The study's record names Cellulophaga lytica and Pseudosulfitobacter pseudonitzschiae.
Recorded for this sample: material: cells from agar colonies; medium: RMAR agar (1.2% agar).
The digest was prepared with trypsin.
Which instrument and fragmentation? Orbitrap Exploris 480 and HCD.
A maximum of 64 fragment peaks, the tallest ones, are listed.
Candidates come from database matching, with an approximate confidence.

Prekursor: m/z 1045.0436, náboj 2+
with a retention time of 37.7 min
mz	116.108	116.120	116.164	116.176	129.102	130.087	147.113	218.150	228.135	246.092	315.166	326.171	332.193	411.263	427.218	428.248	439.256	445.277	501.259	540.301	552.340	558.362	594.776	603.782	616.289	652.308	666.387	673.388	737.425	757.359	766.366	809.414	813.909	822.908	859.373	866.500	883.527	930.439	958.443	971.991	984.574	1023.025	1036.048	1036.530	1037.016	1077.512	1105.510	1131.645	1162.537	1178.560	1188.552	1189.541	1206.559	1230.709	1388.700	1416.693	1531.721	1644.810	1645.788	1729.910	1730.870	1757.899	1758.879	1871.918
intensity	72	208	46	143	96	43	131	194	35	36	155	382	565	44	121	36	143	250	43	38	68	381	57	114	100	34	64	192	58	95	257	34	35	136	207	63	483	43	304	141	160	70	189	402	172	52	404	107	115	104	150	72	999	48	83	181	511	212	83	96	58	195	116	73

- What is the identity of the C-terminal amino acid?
  Lysine, written K.

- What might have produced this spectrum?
  MNVRDNEVFTPIDLINAK (prob. 99%)

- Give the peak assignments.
  y1-H2O = 129.10, y1-NH3 = 130.09, y1 = 147.11, y2 = 218.15, int. IN = 228.14, b2 = 246.09, y3-NH3 = 315.17, int. PID = 326.17, y3 = 332.19, int. TPID = 427.22, y4-NH3 = 428.25, int. PIDL = 439.26, y4 = 445.28, b4 = 501.26, int. PIDLI = 552.34, y5 = 558.36, b10-H2O^2+ = 594.78, b10^2+ = 603.78, b5 = 616.29, b11^2+ = 652.31, int. PIDLIN = 666.39, y6 = 673.39, b13-H2O^2+ = 757.36, b13^2+ = 766.37, b14-H2O^2+ = 813.91, b14^2+ = 822.91, b7 = 859.37, y8-NH3 = 866.50, y8 = 883.53, b8 = 958.44, b17^2+ = 971.99, y9 = 984.57, prec-NH3^2+ = 1036.53, a9 = 1077.51, b9 = 1105.51, y10 = 1131.65, a10 = 1178.56, b10-H2O = 1188.55, b10-NH3 = 1189.54, b10 = 1206.56, y11 = 1230.71, a12 = 1388.70, b12 = 1416.69, b13 = 1531.72, b14 = 1644.81, b15 = 1757.90, b16 = 1871.92

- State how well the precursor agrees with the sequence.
  Theoretical m/z = 1045.0410, thus error = +2.5 ppm.

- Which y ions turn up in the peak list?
  y1, y2, y3, y4, y5, y6, y8, y9, y10 and y11.

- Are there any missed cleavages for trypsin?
  Total missed: 1 (after R4).